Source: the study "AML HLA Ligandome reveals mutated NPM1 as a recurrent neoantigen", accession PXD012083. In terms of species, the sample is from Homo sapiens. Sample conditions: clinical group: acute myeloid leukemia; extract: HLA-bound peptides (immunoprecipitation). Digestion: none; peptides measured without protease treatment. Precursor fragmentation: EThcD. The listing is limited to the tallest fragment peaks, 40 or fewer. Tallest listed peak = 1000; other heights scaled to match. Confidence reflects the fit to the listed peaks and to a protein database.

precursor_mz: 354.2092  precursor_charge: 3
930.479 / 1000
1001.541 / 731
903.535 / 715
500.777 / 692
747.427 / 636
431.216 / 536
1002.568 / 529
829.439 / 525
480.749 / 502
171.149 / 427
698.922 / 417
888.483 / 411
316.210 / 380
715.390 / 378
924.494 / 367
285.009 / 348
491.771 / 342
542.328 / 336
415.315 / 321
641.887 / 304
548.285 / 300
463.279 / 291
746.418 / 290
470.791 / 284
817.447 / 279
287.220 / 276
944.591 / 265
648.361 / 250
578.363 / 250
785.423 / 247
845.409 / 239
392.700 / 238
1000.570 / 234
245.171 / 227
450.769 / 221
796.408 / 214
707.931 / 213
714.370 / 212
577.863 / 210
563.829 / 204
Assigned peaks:
z4 542.328
z6 746.418
z7 817.447
z8 888.483
c2 245.171
c3 316.210
c4 463.279
c6 648.361
c7 747.427
c8 903.535
ID: RAAFGQVRR, secure
PTMs: none | Elemental formula: C45H77N19O11 | Calculated mass: 1059.6050 Da | Precursor mass error: +0.7 ppm | Matched intensity: 26% | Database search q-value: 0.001 | Organism: Homo sapiens | Measured neutral mass: 1059.606 Da